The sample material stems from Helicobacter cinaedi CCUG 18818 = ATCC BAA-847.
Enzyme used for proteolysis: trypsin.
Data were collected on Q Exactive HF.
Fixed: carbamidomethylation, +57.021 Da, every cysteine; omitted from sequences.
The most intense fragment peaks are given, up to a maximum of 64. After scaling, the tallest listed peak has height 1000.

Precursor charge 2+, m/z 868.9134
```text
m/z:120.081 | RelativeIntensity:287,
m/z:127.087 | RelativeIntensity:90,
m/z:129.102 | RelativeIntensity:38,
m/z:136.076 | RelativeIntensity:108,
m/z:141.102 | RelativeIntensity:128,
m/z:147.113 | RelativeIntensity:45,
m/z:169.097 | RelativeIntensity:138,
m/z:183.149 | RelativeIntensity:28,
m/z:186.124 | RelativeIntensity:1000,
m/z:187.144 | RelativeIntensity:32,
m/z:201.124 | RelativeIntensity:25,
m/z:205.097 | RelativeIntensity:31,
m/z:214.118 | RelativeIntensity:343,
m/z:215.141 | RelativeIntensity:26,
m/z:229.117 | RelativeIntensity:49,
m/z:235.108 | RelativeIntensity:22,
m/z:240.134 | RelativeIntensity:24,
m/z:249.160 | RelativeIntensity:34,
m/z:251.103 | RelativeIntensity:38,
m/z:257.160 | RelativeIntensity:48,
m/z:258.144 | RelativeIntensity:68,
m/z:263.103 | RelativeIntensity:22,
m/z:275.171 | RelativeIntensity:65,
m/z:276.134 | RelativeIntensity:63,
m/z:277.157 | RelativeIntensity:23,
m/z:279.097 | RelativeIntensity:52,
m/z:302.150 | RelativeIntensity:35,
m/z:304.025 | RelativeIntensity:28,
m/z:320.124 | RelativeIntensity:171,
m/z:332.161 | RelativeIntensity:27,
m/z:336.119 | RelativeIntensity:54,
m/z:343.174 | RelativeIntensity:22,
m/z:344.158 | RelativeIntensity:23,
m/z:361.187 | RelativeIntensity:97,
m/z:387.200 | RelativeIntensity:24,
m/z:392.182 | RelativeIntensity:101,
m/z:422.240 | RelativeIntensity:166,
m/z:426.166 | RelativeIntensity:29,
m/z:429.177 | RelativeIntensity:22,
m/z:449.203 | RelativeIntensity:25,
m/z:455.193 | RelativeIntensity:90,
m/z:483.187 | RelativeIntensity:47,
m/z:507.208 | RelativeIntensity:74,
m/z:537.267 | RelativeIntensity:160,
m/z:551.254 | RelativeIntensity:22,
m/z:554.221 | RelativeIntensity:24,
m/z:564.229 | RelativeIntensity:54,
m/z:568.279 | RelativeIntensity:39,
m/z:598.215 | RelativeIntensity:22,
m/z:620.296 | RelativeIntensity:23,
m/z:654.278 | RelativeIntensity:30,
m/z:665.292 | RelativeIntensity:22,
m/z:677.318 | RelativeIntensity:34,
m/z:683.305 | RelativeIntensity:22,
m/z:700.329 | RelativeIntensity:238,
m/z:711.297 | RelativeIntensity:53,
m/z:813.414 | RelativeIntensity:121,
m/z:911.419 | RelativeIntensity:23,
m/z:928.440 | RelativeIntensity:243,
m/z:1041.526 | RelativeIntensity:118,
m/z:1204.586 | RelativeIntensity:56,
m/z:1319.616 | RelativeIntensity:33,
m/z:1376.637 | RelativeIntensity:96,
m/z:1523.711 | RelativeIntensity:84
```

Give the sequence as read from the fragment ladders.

Charge 2+ and m/z 868.9134 put the neutral mass of the precursor at 1735.812 Da.

Here is the y series, read from the C-terminus and starting from water plus a proton (19.018):
y1 147.113: +128.095 = K
y2 275.171: +128.058 = Q
y3 422.240: +147.069 = F
y4 537.267: +115.027 = D
y5 700.329: +163.062 = Y
y6 813.414: +113.085 = L/I
y7 928.440: +115.026 = D
y8 1041.526: +113.086 = L/I
y9 1204.586: +163.060 = Y
y10 1319.616: +115.030 = D
y11 1376.637: +57.021 = G
y12 1523.711: +147.074 = F
From: last y ion; to: whole peptide (MH+); difference: 213.11 = a gap that fits G + R, or N + V (order open)

b ions: N-terminus first, starting mass one proton (1.007):
b2 214.118: +213.111 = a gap that fits G + R, or N + V (order open)
b3 361.187: +147.069 = F

Result: [gap 213.111]FGDYLDLYDFQK, incomplete where a mass is shown. Each L may be isoleucine.

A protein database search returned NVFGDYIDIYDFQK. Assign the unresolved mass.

The gap of 213.111 is NV, calculated 213.111.
Its calculated mass is 1735.809 Da, and the precursor gives 1735.812.

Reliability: almost certain, 99%
Fragment assignments:
immonium F	120.08
y(1)-H2O	129.10
immonium Y	136.08
y(1)	147.11
a(2)	186.12
internal-ID-CO	201.12
internal-FG	205.10
b(2)	214.12
internal-ID	229.12
internal-DF-CO	235.11
internal-YI-CO	249.16
internal-DY-CO	251.10
y(2)-H2O	257.16
y(2)-NH3	258.14
internal-DF	263.10
y(2)	275.17
internal-FQ	276.13
internal-YI	277.16
internal-DY	279.10
internal-FGD	320.12
internal-GDY	336.12
b(3)-H2O	343.17
b(3)-NH3	344.16
b(3)	361.19
internal-DYI	392.18
y(3)	422.24
internal-YDF	426.17
internal-GDYI	449.20
internal-FGDY	483.19
internal-DYID	507.21
y(4)	537.27
internal-YDFQ	554.22
y(5)-NH3	683.31
y(5)	700.33
y(6)	813.41
y(7)-NH3	911.42
y(7)	928.44
y(8)	1041.53
y(9)	1204.59
y(10)	1319.62
y(11)	1376.64
y(12)	1523.71